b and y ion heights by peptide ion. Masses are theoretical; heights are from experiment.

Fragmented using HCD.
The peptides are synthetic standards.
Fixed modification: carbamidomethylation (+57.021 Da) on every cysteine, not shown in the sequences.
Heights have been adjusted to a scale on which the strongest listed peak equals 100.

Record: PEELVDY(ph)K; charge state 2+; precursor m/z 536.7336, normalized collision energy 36
BEGIN PEAKS
147.113; 15 y1
227.103; 42 b2
356.145; 30 b3
390.142; 100 y2
469.229; 8 b4
505.169; 59 y3
604.238; 34 y4
683.325; 2 b6
717.322; 19 y5
846.365; 11 y6
975.407; 11 y7
END PEAKS

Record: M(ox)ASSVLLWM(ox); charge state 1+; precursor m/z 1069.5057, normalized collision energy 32
BEGIN PEAKS
166.053; 26 y1
219.080; 70 b2
306.112; 40 b3
352.133; 100 y2
393.144; 15 b4
465.217; 22 y3
492.212; 35 b5
578.301; 18 y4
605.296; 46 b6
718.380; 14 b7
904.460; 7 b8
END PEAKS

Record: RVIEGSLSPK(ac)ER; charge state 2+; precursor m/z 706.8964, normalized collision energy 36
BEGIN PEAKS
175.119; 100 y1
256.177; 7 b2
498.303; 31 b4
555.325; 7 b5
571.320; 22 y4
642.357; 20 b6
658.352; 21 y5
755.441; 23 b7
771.436; 10 y6
842.473; 90 b8
858.468; 10 y7
915.489; 74 y8
1044.532; 52 y9
1109.631; 21 b10
1157.616; 61 y10
1238.674; 46 b11
1256.684; 61 y11
END PEAKS

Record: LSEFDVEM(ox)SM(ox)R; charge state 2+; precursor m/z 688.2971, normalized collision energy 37
BEGIN PEAKS
175.119; 51 y1
201.123; 94 b2
322.154; 15 y2
330.166; 28 b3
392.670; 4 y6++
409.186; 49 y3
477.234; 4 b4
556.222; 47 y4
592.261; 11 b5
685.264; 100 y5
784.333; 51 y6
899.360; 64 y7
967.408; 6 b8
1046.428; 26 y8
1175.471; 6 y9
1262.503; 6 y10
END PEAKS

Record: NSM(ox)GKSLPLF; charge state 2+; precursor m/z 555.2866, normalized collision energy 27
BEGIN PEAKS
166.086; 100 y1
202.082; 20 b2
279.170; 15 y2
349.118; 14 b3
367.679; 6 b7++
376.223; 88 y3
406.139; 4 b4
416.205; 63 b8++
454.749; 5 y8++
472.747; 12 b9++
489.307; 2 y4
498.265; 9 y9++
534.234; 4 b5
621.266; 6 b6
704.434; 2 y6
734.350; 62 b7
761.456; 25 y7
831.403; 5 b8
908.491; 18 y8
944.487; 24 b9
995.523; 2 y9
END PEAKS

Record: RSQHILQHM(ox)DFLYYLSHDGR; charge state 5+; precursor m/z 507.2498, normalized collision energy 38
BEGIN PEAKS
175.119; 36 y1
232.140; 100 y2
242.617; 24 y4++
244.140; 6 b2
255.133; 24 b4++
286.133; 18 y5++
311.675; 16 b5++
342.675; 10 y6++
347.167; 58 y3
368.217; 6 b6++
372.199; 40 b3
421.540; 30 b10+++
424.206; 4 y7++
432.246; 20 b7++
484.226; 28 y4
500.775; 14 b8++
505.738; 4 y8++
509.258; 70 b4
571.258; 66 y5
574.293; 4 b9++
622.342; 18 b5
631.807; 26 b10++
684.342; 38 y6
705.341; 20 b11++
735.426; 18 b6
847.406; 26 y7
863.485; 28 b7
1010.469; 14 y8
END PEAKS

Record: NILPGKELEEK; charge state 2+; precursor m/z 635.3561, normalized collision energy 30
BEGIN PEAKS
147.113; 3 y1
228.134; 56 b2
276.155; 5 y2
341.218; 19 b3
465.251; 20 y8++
518.282; 2 y4
521.793; 27 y9++
647.325; 2 y5
832.441; 6 y7
929.494; 100 y8
994.557; 2 b9
1042.578; 24 y9
END PEAKS

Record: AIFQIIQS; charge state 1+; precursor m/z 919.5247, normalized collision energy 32
BEGIN PEAKS
185.128; 45 b2
332.197; 45 b3
347.193; 15 y3
460.255; 100 b4
573.340; 28 b5
588.335; 10 y5
END PEAKS

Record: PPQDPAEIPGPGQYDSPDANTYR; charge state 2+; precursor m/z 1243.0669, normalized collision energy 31
BEGIN PEAKS
175.119; 3 y1
323.171; 9 b3
438.198; 100 b4
606.288; 4 b6
624.310; 32 y5
735.331; 40 b7
819.363; 17 y15++
836.390; 8 y7
848.415; 42 b8
923.422; 44 y8
1002.489; 3 b10
1024.471; 3 y19++
1194.541; 4 y22++
1483.645; 5 y13
1540.666; 9 y14
1562.712; 10 b15
1637.719; 94 y15
1750.803; 9 y16
1861.824; 5 b18
END PEAKS

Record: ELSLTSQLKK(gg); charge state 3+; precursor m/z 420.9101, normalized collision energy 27
BEGIN PEAKS
243.134; 15 b2
315.700; 7 y4++
330.166; 12 b3
359.216; 30 y5++
389.251; 58 y2
409.740; 68 y6++
466.282; 21 y7++
500.787; 30 b9++
502.335; 87 y3
509.798; 17 y8++
544.298; 7 b5
630.393; 43 y4
717.425; 98 y5
818.473; 100 y6
END PEAKS